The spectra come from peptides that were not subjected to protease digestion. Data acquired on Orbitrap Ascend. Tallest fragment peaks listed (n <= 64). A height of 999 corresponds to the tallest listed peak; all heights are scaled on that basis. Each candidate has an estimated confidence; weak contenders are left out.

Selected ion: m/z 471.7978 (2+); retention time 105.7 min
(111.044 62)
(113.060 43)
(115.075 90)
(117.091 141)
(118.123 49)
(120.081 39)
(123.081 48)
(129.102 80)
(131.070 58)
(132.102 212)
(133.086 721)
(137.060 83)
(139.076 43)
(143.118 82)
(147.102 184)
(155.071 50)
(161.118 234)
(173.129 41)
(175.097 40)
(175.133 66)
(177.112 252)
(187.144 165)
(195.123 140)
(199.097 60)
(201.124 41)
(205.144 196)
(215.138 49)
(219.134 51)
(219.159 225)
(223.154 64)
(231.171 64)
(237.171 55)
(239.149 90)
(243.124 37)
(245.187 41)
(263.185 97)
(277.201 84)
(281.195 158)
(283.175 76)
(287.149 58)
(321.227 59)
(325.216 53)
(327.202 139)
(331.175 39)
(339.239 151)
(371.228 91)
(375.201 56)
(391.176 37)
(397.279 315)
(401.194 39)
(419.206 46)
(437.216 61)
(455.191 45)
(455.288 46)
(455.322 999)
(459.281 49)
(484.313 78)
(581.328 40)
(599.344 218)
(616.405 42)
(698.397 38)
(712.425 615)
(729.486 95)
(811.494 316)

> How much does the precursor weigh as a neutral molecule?
The calculation (m/z − 1.00728) × 2 returns 941.581 Da.

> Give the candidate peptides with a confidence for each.
KEIIDLVL
Reliability: 90%

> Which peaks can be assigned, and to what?
132.102,y1
231.171,y2
459.281,y4
371.228,b3
484.313,b4
599.344,b5
712.425,b6
811.494,b7
581.328,b5-H2O
455.288,int. IIDL

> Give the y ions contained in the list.
y1, y2 and y4.